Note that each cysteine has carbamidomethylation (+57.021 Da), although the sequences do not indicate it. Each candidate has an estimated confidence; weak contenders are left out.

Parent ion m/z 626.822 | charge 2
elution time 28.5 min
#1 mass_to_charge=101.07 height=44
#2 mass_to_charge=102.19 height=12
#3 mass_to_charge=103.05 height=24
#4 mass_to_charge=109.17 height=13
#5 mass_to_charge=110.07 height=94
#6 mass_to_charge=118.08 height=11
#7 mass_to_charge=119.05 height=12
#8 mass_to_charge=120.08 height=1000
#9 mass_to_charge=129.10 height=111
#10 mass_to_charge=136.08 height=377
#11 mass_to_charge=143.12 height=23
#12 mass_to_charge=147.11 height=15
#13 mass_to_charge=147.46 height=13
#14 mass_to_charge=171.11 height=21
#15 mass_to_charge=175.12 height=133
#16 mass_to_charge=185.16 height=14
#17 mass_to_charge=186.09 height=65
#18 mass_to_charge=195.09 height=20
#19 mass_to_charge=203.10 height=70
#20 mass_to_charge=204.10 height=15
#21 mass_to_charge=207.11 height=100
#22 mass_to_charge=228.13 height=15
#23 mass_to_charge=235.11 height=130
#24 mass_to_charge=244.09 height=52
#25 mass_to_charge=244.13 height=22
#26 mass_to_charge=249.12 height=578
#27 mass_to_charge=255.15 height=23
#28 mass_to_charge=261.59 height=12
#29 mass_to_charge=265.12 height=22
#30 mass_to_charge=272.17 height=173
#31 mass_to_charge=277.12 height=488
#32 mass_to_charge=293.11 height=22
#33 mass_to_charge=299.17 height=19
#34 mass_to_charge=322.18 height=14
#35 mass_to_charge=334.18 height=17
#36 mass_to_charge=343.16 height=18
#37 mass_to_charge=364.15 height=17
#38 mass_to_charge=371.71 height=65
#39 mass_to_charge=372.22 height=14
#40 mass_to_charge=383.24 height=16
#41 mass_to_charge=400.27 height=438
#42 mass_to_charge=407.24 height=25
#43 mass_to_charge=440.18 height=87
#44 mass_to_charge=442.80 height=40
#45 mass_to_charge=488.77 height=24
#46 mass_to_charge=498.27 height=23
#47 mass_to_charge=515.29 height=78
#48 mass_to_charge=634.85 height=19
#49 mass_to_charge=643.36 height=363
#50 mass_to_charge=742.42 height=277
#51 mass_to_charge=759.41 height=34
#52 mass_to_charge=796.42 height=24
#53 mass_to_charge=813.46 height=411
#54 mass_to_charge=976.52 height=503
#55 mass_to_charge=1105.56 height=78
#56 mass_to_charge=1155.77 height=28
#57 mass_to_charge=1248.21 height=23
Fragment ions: 101.07 imm(Q) | 120.08 imm(F) | 136.08 imm(Y) | 143.12 int. AV-CO | 171.11 int. AV | 175.12 y1 | 207.11 int. YA-CO | 228.13 int. VQ | 235.11 int. YA | 244.09 int. QD | 244.13 int. DK | 249.12 a2 | 255.15 y2-NH3 | 265.12 int. EY-CO | 272.17 y2 | 277.12 b2 | 293.11 int. EY | 299.17 int. AVQ | 322.18 y5(2+) | 334.18 int. YAV | 343.16 int. VQD | 364.15 int. EYA | 371.71 y6(2+) | 383.24 y3-NH3 | 400.27 y3 | 407.24 y7(2+) | 440.18 b3 | 488.77 y8(2+) | 498.27 y4-NH3 | 515.29 y4 | 643.36 y5 | 742.42 y6 | 813.46 y7 | 976.52 y8 | 1105.56 y9
Sequences that fit: {"FEYAVQDKPR": 0.99}
Chemical formula: C57H85N15O17
Calculated monoisotopic mass: 1251.6248 Da
Share of listed intensity explained: 89%
Cleavages seen: 9 of 9
Observed mass: 1251.629 Da

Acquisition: The sample: material: cell pellet. Proteolysis: trypsin. MS used: Q Exactive.